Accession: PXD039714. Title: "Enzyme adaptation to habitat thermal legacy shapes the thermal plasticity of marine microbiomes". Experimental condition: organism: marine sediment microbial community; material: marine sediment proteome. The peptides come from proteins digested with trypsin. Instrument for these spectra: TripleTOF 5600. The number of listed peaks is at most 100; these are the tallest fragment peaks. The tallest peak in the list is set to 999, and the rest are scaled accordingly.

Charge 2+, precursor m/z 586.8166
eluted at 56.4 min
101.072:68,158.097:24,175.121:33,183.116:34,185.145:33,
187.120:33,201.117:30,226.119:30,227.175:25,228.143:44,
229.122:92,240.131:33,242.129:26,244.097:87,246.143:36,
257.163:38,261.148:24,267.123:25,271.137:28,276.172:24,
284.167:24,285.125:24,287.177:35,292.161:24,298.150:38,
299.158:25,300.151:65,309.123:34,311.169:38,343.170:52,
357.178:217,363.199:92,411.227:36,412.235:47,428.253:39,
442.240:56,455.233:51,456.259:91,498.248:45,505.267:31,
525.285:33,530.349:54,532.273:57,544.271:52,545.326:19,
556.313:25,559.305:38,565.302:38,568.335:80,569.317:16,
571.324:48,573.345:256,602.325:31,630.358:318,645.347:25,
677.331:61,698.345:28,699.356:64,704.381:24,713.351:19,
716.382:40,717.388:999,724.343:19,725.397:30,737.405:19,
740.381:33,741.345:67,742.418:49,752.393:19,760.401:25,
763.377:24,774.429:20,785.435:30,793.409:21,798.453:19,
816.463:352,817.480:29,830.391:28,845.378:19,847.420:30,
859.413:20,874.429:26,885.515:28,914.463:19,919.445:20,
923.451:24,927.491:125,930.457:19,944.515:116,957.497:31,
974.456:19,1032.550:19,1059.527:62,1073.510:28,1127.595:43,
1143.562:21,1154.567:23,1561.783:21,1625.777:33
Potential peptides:
  LDQVSGPISTR, probability 0.99
Elemental formula: C49H85N15O18
Theoretical neutral mass: 1171.6197 Da
Bond coverage: 9 of 10
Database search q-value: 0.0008
Neutral mass: 1171.619 Da
Order not fixed by the main ion series: P7-I8
Matched peaks: 101.072: immonium Q | 175.121: y1 | 229.122: b2 | 276.172: y2 | 357.178: b3 | 363.199: y3 | 556.313: y5-NH3 | 573.345: y5 | 630.358: y6 | 717.388: y7 | 793.409: b8-NH3 | 798.453: y8-H2O | 816.463: y8 | 927.491: y9-NH3 | 944.515: y9 | 1059.527: y10